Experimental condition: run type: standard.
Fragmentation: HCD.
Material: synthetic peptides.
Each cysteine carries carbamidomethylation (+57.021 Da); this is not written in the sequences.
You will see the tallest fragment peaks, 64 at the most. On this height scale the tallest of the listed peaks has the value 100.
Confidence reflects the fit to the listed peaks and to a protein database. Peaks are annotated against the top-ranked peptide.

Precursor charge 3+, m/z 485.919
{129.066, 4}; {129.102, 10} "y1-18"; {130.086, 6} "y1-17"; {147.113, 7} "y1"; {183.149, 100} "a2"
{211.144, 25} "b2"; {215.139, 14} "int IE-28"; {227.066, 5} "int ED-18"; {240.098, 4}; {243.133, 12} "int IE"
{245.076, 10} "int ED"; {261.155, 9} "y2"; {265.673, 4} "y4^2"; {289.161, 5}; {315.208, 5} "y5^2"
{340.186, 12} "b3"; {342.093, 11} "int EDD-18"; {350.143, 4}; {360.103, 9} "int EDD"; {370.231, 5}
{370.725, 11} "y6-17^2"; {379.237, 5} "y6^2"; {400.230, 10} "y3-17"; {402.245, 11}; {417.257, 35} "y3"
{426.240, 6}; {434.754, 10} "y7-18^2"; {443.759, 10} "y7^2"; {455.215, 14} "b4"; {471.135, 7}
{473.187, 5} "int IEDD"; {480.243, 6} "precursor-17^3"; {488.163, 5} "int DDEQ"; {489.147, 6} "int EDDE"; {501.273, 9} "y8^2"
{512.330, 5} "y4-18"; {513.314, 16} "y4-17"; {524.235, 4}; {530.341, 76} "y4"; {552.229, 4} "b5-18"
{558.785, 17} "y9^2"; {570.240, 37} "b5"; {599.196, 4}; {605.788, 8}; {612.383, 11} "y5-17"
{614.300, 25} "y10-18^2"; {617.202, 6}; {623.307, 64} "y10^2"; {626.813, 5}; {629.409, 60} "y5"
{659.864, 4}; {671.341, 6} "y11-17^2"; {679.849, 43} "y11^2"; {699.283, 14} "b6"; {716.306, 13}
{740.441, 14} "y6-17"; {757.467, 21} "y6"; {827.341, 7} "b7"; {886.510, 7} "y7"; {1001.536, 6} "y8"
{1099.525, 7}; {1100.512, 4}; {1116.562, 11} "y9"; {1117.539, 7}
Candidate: PIEDDEQVIRNK
Match probability: 0.99
Theoretical neutral mass: 1454.7365 Da | Residues the ladder does not order: none